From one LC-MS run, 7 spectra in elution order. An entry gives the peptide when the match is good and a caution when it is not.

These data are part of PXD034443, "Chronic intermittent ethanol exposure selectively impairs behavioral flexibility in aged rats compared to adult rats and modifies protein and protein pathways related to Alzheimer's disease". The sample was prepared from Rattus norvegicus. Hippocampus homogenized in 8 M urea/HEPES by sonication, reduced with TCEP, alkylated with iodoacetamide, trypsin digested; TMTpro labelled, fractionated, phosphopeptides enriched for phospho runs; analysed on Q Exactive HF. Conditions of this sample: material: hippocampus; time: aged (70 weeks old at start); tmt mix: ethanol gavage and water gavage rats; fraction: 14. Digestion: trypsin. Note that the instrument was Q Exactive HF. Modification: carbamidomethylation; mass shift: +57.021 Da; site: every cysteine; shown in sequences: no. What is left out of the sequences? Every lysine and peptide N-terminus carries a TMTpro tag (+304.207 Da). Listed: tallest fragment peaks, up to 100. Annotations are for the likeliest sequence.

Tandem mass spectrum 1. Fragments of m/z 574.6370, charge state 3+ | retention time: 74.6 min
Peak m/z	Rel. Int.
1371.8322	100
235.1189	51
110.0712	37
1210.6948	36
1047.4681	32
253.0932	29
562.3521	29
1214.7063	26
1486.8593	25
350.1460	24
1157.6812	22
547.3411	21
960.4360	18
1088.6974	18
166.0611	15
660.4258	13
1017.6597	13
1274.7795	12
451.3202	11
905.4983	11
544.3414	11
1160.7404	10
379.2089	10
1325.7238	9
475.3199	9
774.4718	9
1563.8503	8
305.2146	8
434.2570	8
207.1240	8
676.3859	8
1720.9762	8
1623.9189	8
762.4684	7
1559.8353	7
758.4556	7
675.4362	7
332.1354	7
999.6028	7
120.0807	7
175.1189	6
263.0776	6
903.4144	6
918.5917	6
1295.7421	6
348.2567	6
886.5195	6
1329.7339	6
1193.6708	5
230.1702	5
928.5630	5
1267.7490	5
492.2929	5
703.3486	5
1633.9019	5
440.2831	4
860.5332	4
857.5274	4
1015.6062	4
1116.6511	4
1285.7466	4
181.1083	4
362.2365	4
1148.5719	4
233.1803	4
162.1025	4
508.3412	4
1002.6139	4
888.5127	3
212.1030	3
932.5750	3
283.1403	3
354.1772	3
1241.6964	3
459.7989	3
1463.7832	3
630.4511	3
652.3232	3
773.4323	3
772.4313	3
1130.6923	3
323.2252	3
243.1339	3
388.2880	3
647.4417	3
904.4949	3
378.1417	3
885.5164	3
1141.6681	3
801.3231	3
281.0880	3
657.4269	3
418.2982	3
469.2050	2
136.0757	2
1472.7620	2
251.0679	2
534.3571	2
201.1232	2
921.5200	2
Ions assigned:
m/z 175.1189: y1 +R
m/z 379.2089: y3 +GF
m/z 492.2929: y4 +L
m/z 652.3232: y5 +C
m/z 903.4144: y8 +N[-17.0265]GP
m/z 960.4360: y9 +G
m/z 1047.4681: y10 +S
m/z 362.2365: b1 +G
m/z 475.3199: b2 +L
m/z 562.3521: b3 +S
m/z 675.4362: b4 +I
m/z 762.4684: b5 +S
m/z 544.3414: b3-18
m/z 657.4269: b4-18
m/z 534.3571: a3
m/z 647.4417: a4
m/z 120.0807: imm F
m/z 305.2146: whole tag
ID: GLSISGN[-17.0265]GPCLGFR
ID confidence: 0.70
Precursor neutral mass: 1720.889 Da

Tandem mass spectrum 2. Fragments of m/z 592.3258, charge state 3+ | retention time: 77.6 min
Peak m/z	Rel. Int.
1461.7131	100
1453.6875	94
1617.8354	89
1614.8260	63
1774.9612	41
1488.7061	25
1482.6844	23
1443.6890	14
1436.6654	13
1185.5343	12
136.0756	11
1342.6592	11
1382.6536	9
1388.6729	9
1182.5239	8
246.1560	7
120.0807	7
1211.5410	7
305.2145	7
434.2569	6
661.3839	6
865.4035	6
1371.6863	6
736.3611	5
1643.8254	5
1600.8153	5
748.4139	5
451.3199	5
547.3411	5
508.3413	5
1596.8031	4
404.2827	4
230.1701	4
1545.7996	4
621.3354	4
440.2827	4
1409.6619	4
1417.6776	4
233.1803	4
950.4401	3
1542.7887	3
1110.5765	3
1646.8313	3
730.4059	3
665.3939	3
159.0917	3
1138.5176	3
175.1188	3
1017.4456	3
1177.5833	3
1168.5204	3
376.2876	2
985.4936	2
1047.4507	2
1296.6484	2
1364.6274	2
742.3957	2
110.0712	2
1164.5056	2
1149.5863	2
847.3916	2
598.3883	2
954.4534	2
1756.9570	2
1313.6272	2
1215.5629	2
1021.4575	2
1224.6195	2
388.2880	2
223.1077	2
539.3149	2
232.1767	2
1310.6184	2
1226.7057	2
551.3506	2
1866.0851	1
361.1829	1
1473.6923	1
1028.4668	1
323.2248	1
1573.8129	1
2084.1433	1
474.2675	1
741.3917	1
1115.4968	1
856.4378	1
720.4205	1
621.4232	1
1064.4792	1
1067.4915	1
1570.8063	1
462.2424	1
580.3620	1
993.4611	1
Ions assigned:
m/z 451.3199: y1 +K
m/z 598.3883: y2 +F
m/z 1110.5765: y6
m/z 1224.6195: y7 +N
m/z 1371.6863: y8 +F
m/z 404.2827: b1 +V
m/z 551.3506: b2 +F
m/z 665.3939: b3 +N
m/z 1177.5833: b7
m/z 376.2876: a1
m/z 1149.5863: a7
m/z 1774.9612: precursor
m/z 120.0807: imm F
m/z 136.0756: imm Y
m/z 305.2145: whole tag
ID: VFNPYTEFK plus a sodium ion in place of a proton (+21.982 Da), site not determined
ID confidence: 0.35
Precursor neutral mass: 1773.956 Da

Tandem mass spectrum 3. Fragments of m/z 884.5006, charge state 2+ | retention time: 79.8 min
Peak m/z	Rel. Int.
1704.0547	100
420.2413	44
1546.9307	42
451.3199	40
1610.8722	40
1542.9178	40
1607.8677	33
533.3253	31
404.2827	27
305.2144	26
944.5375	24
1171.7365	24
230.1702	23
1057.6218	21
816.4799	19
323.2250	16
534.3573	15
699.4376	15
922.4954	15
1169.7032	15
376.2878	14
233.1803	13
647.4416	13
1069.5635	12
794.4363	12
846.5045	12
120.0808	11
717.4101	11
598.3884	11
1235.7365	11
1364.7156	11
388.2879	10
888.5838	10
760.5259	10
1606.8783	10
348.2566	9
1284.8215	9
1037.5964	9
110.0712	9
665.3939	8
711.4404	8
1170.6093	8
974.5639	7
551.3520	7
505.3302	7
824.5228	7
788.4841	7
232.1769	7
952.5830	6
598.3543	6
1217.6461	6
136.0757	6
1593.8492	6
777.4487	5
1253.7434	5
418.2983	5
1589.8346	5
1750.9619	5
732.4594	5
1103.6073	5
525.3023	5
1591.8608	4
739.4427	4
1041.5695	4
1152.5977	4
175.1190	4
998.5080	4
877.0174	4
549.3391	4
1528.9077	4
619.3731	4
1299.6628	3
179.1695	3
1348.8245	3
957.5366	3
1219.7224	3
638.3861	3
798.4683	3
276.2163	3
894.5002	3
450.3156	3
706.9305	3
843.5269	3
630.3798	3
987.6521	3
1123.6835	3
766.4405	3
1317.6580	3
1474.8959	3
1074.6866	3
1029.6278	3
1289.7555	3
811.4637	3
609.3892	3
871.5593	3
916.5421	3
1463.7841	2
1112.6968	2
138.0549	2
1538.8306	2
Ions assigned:
m/z 451.3199: y1 +K
m/z 598.3884: y2 +F
m/z 699.4376: y3 +T
m/z 846.5045: y4 +F
m/z 974.5639: y5 +Q
m/z 1103.6073: y6 +E
m/z 1217.6461: y7 +N
m/z 1364.7156: y8 +F
m/z 404.2827: b1 +V
m/z 551.3520: b2 +F
m/z 665.3939: b3 +N
m/z 794.4363: b4 +E
m/z 922.4954: b5 +Q
m/z 1069.5635: b6 +F
m/z 1170.6093: b7 +T
m/z 957.5366: y5-17
m/z 1152.5977: b7-18
m/z 1299.6628: b8-18
m/z 376.2878: a1
m/z 766.4405: a4
m/z 894.5002: a5
m/z 1041.5695: a6
m/z 120.0808: imm F
m/z 305.2144: whole tag
ID: VFNEQFTFK
ID confidence: 0.99
Formula: C72[13C]14H128N14[15N]4O21 | Theoretical neutral mass: 1766.9853 Da | Error: +0.8 ppm | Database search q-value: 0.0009 | Protein: Synaptotagmin-1 (Syt1, P21707) | Precursor neutral mass: 1766.987 Da

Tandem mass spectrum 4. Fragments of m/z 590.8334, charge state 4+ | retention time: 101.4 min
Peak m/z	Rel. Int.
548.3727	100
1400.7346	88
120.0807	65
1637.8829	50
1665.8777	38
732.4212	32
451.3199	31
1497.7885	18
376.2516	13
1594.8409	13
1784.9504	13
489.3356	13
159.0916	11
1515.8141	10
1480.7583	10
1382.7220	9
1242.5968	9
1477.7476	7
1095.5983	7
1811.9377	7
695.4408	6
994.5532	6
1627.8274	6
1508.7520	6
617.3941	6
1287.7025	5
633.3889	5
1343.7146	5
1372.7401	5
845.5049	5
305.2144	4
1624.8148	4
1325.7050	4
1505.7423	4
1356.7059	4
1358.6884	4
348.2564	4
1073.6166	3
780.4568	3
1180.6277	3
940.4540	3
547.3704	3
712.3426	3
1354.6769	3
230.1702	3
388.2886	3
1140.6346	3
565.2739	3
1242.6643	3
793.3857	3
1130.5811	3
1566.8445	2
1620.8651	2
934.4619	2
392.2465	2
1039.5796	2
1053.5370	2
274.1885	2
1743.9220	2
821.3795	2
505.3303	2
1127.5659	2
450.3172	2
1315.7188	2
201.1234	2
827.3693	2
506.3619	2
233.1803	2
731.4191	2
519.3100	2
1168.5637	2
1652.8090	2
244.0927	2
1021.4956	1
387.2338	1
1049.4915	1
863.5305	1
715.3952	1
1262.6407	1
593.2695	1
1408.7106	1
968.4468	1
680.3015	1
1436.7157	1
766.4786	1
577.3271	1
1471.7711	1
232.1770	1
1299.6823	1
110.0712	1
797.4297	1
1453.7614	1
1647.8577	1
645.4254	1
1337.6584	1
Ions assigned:
m/z 451.3199: y1 +K
m/z 548.3727: y2 +P
m/z 695.4408: y3 +F
m/z 766.4786: y4 +A
m/z 863.5305: y5 +P
m/z 1515.8141: y11
m/z 1743.9220: y13 +DI
m/z 376.2516: b1 +A
m/z 489.3356: b2 +L
m/z 617.3941: b3 +Q
m/z 732.4212: b4 +D
m/z 845.5049: b5 +I
m/z 1095.5983: b7 +LD[+21.9819]
m/z 1242.6643: b8 +F
m/z 1343.7146: b9 +T
m/z 1400.7346: b10 +G
m/z 1497.7885: b11 +P
m/z 1594.8409: b12 +P
m/z 1665.8777: b13 +A
m/z 715.3952: b4-17
m/z 1325.7050: b9-18
m/z 1382.7220: b10-18
m/z 1480.7583: b11-17
m/z 1647.8577: b13-18
m/z 348.2564: a1
m/z 1315.7188: a9
m/z 1372.7401: a10
m/z 1566.8445: a12
m/z 1637.8829: a13
m/z 244.0927: QD internal
m/z 120.0807: imm F
m/z 305.2144: whole tag
ID: ALQDILDFTGPPAFPK plus a sodium ion in place of a proton (+21.982 Da), site not determined
ID confidence: 0.90
Protein: MAP7 domain-containing protein 2 (Map7d2, D4A4L4) | Precursor neutral mass: 2359.304 Da

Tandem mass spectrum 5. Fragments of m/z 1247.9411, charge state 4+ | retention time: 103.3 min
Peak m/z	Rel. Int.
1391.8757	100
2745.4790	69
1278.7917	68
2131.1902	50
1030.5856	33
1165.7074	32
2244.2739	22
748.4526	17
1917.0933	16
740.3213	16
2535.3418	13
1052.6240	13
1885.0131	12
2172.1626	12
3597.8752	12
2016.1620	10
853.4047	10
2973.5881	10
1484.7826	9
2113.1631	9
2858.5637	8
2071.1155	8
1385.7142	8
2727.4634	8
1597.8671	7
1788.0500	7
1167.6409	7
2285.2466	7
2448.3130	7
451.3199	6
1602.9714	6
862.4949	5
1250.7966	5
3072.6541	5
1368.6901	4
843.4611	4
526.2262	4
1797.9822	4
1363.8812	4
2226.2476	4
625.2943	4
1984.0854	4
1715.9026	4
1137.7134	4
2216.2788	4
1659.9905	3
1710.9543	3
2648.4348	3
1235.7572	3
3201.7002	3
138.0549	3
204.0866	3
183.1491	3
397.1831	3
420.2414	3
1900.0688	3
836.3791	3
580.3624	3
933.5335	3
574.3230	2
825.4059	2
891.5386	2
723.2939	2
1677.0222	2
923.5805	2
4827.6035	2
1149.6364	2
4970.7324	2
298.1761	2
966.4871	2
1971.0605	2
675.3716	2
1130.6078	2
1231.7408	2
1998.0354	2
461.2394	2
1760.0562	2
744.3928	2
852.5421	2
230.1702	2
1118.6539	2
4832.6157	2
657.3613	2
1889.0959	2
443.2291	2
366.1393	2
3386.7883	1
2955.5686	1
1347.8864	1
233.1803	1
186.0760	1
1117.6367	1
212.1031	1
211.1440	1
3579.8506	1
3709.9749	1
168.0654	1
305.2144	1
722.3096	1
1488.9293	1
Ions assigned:
m/z 451.3199: y1 +K
m/z 580.3624: y2 +E
m/z 748.4526: y4 +PA
m/z 862.4949: y5 +N
m/z 933.5335: y6 +A
m/z 1030.5856: y7 +P
m/z 1167.6409: y8 +H
m/z 1385.7142: y9 +W[+31.9898]
m/z 1484.7826: y10 +V
m/z 1597.8671: y11 +I
m/z 1710.9543: y12 +L
m/z 1797.9822: y13 +S
m/z 1885.0131: y14 +S
m/z 1984.0854: y15 +V
m/z 2071.1155: y16 +S
m/z 2172.1626: y17 +T
m/z 2285.2466: y18 +L
m/z 2448.3130: y19 +Y
m/z 2535.3418: y20 +S
m/z 2648.4348: y21 +I
m/z 2745.4790: y22 +P
m/z 2858.5637: y23 +I
m/z 2973.5881: y24 +D
m/z 3072.6541: y25 +V
m/z 3201.7002: y26 +E
m/z 3386.7883: y28 +GQ
m/z 3597.8752: y30 +PN
m/z 420.2414: b1 +D
m/z 852.5421: b2 +K
m/z 923.5805: b3 +A
m/z 1052.6240: b4 +E
m/z 1165.7074: b5 +L
m/z 1278.7917: b6 +I
m/z 1391.8757: b7 +L
m/z 1488.9293: b8 +P
m/z 1602.9714: b9 +N
m/z 1659.9905: b10 +G
m/z 1788.0500: b11 +Q
m/z 1917.0933: b12 +E
m/z 2016.1620: b13 +V
m/z 2131.1902: b14 +D
m/z 2244.2739: b15 +I
m/z 1149.6364: y8-18
m/z 1368.6901: y9-17
m/z 2727.4634: y22-18
m/z 2955.5686: y24-18
m/z 3579.8506: y30-18
m/z 1900.0688: b12-17
m/z 2113.1631: b14-18
m/z 2226.2476: b15-18
m/z 1137.7134: a5
m/z 1250.7966: a6
m/z 1363.8812: a7
m/z 1760.0562: a11
m/z 1889.0959: a12
m/z 2216.2788: a15
m/z 183.1491: LP-28 internal
m/z 211.1440: LP internal
m/z 212.1031: PN internal
m/z 298.1761: PIS internal
m/z 397.1831: PNGQ internal
m/z 461.2394: PISY internal
m/z 526.2262: PNGQE internal
m/z 574.3230: PISYL internal
m/z 625.2943: PNGQEV internal
m/z 675.3716: PISYLT internal
m/z 305.2144: whole tag
ID: DKAELILPNGQEVDIPISYLTSVSSLIVW[+31.9898]HPANPAEK
ID confidence: 0.90
Formula: C208[13C]21H366N48[15N]6O68 | Theoretical neutral mass: 4987.7368 Da | Error: -0.3 ppm | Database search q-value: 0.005 | Protein: Microtubule-associated protein 1B (Map1b, P15205) | Precursor neutral mass: 4987.735 Da

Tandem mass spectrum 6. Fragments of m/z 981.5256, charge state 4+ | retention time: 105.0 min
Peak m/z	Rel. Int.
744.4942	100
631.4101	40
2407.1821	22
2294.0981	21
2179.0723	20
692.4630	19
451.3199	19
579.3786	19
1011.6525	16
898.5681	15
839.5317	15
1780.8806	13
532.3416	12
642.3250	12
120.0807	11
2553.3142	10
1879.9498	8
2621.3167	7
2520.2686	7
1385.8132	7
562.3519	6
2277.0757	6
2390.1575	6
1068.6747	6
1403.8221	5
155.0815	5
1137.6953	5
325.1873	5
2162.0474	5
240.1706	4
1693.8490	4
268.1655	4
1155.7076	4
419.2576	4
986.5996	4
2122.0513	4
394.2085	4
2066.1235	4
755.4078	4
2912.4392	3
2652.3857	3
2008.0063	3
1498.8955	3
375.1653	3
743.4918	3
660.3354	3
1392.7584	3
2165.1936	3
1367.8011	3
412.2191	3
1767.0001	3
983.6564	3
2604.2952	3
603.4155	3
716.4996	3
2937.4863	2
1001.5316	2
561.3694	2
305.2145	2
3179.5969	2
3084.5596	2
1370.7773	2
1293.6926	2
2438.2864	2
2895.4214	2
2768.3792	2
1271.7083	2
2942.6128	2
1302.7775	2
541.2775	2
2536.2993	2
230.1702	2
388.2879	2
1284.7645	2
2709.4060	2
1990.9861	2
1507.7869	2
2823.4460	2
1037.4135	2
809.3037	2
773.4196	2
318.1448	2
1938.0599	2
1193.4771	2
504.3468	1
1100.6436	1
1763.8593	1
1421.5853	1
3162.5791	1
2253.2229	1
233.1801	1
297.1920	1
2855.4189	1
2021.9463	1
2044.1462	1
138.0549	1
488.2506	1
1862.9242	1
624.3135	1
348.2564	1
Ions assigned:
m/z 451.3199: y1 +K
m/z 579.3786: y2 +Q
m/z 692.4630: y3 +L
m/z 839.5317: y4 +F
m/z 986.5996: y5 +F
m/z 1100.6436: y6 +N
m/z 1271.7083: y8 +GN
m/z 1370.7773: y9 +V
m/z 1507.7869: y10 +D[+21.9819]
m/z 1693.8490: y12 +GE
m/z 1780.8806: y13 +S
m/z 1879.9498: y14 +V
m/z 2008.0063: y15 +Q
m/z 2122.0513: y16 +N
m/z 2179.0723: y17 +G
m/z 2294.0981: y18 +D
m/z 2407.1821: y19 +I
m/z 2520.2686: y20 +I
m/z 2621.3167: y21 +T
m/z 2768.3792: y22 +F
m/z 2855.4189: y23 +S
m/z 2912.4392: y24 +G
m/z 3179.5969: y27 +PGI
m/z 419.2576: b1 +N
m/z 532.3416: b2 +L
m/z 631.4101: b3 +V
m/z 744.4942: b4 +L
m/z 898.5681: b6 +PG
m/z 1011.6525: b7 +I
m/z 1068.6747: b8 +G
m/z 1155.7076: b9 +S
m/z 1302.7775: b10 +F
m/z 1403.8221: b11 +T
m/z 2044.1462: b17
m/z 2553.3142: b22
m/z 2652.3857: b23 +V
m/z 2709.4060: b24 +G
m/z 2823.4460: b25 +N
m/z 2937.4863: b26 +N
m/z 3084.5596: b27 +F
m/z 561.3694: y2-18
m/z 562.3519: y2-17
m/z 1763.8593: y13-17
m/z 1862.9242: y14-17
m/z 1990.9861: y15-17
m/z 2162.0474: y17-17
m/z 2277.0757: y18-17
m/z 2390.1575: y19-17
m/z 2604.2952: y21-17
m/z 2895.4214: y24-17
m/z 3162.5791: y27-17
m/z 1137.6953: b9-18
m/z 1284.7645: b10-18
m/z 1385.8132: b11-18
m/z 1498.8955: b12-18
m/z 2536.2993: b22-17
m/z 504.3468: a2
m/z 603.4155: a3
m/z 716.4996: a4
m/z 983.6564: a7
m/z 155.0815: PG internal
m/z 268.1655: LPG internal
m/z 325.1873: PGIG internal
m/z 412.2191: PGIGS internal
m/z 120.0807: imm F
m/z 305.2145: whole tag
ID: NLVLPGIGSFTIIDGNQVSGEDVGNNFFLQK and a sodium ion in place of a proton (+21.982 Da), position not fixed by the fragments
ID confidence: 0.90
Protein: NEDD8-activating enzyme E1 regulatory subunit (Nae1, Q9Z1A5) | Precursor neutral mass: 3922.073 Da

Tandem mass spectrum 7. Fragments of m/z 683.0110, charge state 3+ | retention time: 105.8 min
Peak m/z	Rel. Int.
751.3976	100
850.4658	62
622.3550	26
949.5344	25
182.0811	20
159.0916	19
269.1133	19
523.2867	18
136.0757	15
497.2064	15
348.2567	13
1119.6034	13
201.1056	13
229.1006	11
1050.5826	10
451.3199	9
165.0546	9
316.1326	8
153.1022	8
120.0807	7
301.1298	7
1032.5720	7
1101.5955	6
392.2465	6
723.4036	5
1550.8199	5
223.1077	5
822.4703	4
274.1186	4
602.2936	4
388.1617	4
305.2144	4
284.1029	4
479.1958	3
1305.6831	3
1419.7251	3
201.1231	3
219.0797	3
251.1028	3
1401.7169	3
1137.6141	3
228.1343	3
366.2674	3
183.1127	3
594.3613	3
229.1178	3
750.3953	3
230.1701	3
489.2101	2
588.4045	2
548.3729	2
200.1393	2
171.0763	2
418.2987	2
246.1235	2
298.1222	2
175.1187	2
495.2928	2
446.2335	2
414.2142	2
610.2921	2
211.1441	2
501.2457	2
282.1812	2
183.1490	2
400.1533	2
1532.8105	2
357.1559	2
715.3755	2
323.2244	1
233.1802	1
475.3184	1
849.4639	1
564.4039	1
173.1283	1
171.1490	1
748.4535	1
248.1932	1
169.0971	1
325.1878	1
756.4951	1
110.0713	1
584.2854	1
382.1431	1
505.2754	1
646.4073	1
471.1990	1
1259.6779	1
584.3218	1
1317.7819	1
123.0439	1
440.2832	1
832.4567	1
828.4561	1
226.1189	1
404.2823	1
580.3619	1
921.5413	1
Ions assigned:
m/z 182.0811: y1 +Y
m/z 269.1133: y2 +S
m/z 400.1533: y3 +M
m/z 497.2064: y4 +P
m/z 610.2921: y5 +L
m/z 392.2465: b1 +S
m/z 523.2867: b2 +M
m/z 622.3550: b3 +V
m/z 751.3976: b4 +E
m/z 850.4658: b5 +V
m/z 949.5344: b6 +V
m/z 1050.5826: b7 +T
m/z 1137.6141: b8 +S
m/z 1550.8199: b11 +WNL
m/z 251.1028: y2-18
m/z 382.1431: y3-18
m/z 479.1958: y4-18
m/z 505.2754: b2-18
m/z 832.4567: b5-18
m/z 1032.5720: b7-18
m/z 1119.6034: b8-18
m/z 1305.6831: b9-18
m/z 1419.7251: b10-18
m/z 1532.8105: b11-18
m/z 495.2928: a2
m/z 594.3613: a3
m/z 723.4036: a4
m/z 822.4703: a5
m/z 921.5413: a6
m/z 173.1283: VT-28 internal
m/z 183.1127: VT-18 internal
m/z 183.1490: LP-28 internal
m/z 200.1393: NL-28 internal
m/z 201.1056: PM-28 internal
m/z 201.1231: VT internal
m/z 211.1441: LP internal
m/z 219.0797: MS internal
m/z 228.1343: NL internal
m/z 229.1006: PM internal
m/z 229.1178: VE internal
m/z 246.1235: SW-28 internal
m/z 274.1186: SW internal
m/z 298.1222: PMS-18 internal
m/z 301.1298: WN internal
m/z 316.1326: PMS internal
m/z 325.1878: NLP internal
m/z 388.1617: SWN internal
m/z 414.2142: WNL internal
m/z 489.2101: TSWN internal
m/z 501.2457: SWNL internal
m/z 136.0757: imm Y
m/z 159.0916: imm W
m/z 305.2144: whole tag
ID: SMVEVVTSWNLPMSY
ID confidence: 0.99
Formula: C86[13C]7H144N18[15N]2O27S2 | Theoretical neutral mass: 2046.0127 Da | Error: -0.7 ppm | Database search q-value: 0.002 | Protein: Protein-serine O-palmitoleoyltransferase porcupine (Porcn, A0A8I5Y6B0) | Precursor neutral mass: 2046.011 Da